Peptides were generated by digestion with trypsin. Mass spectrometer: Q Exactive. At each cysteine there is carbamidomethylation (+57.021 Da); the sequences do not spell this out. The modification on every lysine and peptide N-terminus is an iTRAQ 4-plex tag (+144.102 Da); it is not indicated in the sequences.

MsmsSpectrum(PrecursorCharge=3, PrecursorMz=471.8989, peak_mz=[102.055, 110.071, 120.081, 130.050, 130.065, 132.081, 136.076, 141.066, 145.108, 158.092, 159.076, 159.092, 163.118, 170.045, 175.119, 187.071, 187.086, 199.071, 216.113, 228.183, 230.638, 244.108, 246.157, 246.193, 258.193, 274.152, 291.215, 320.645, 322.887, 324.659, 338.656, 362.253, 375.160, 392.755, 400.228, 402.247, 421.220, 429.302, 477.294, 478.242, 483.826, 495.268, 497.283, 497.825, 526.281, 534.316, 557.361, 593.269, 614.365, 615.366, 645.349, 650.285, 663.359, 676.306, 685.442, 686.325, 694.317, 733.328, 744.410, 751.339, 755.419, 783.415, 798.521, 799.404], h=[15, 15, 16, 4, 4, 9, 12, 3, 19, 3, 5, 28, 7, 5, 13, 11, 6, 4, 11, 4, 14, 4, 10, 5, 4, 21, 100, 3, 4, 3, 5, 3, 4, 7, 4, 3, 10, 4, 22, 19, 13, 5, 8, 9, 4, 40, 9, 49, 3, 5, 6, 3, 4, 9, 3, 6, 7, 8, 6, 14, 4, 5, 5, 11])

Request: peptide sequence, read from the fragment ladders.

The precursor at m/z 471.8989 with charge 3+ has a neutral mass of 1412.675 Da.

y series, C-terminal residue first, counted from water plus a proton (19.018):
y1 291.215: +272.197 = K(+144.10)
y2 477.294: +186.079 = W
y3 534.316: +57.022 = G
y4 663.359: +129.043 = E
Going from the last y ion to the whole peptide (MH+): 750.32 = a gap that this step does not resolve

Series: b; read from: N-terminus; start: a proton (1.007):
b1 274.152: +273.145 = E with the terminal +144.10
b2 421.220: +147.068 = F
b3 478.242: +57.022 = G
b4 593.269: +115.027 = D
b5 694.317: +101.048 = T
b6 751.339: +57.022 = G

The matching sequence is EFGDTGEGWK, which has a calculated mass of 1412.682 Da.

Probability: 0.99
Interpreted peaks: 291.215 -> y1; 593.269 -> b4; 534.316 -> y3; 159.092 -> W immonium; 477.294 -> y2; 274.152 -> b1; 145.108 -> whole tag; 478.242 -> b3; 120.081 -> F immonium; 102.055 -> E immonium; 751.339 -> b6; 230.638 -> y2-NH3^2+; 187.071 -> int(GE); 216.113 -> int(GW-CO); 246.157 -> a1; 421.220 -> b2; 676.306 -> b5-H2O; 733.328 -> b6-H2O; 694.317 -> b5; 645.349 -> y4-H2O; 159.076 -> int(TG); 244.108 -> int(GW); 663.359 -> y4; 141.066 -> int(TG-H2O)